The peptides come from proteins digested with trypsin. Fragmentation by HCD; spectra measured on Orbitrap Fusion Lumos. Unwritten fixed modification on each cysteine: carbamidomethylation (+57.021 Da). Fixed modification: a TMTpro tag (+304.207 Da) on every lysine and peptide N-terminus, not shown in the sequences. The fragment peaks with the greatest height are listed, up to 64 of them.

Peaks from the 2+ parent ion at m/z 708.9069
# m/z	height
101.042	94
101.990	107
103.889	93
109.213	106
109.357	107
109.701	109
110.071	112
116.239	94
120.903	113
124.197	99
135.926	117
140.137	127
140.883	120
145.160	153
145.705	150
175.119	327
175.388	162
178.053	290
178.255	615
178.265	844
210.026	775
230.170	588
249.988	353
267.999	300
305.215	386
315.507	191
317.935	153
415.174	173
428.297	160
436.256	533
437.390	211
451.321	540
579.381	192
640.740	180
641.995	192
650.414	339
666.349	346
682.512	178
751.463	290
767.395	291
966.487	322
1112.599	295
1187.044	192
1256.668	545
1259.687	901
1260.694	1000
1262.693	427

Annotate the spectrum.
451.321: y(1); 579.381: y(2); 650.414: y(3); 751.463: y(4); 436.256: b(1); 666.349: b(3); 767.395: b(4); 966.487: b(6); 305.215: tag ion

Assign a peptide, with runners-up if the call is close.
MTETAQK (confidence 0.99)

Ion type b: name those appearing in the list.
b1, b3, b4 and b6.

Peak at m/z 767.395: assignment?
m/z 767.395 is b(4): the first 4 residues (MTET), charge 1+.

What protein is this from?
F-BAR domain only protein 2 (Fcho2, Q3UQN2), residues 195 to 201.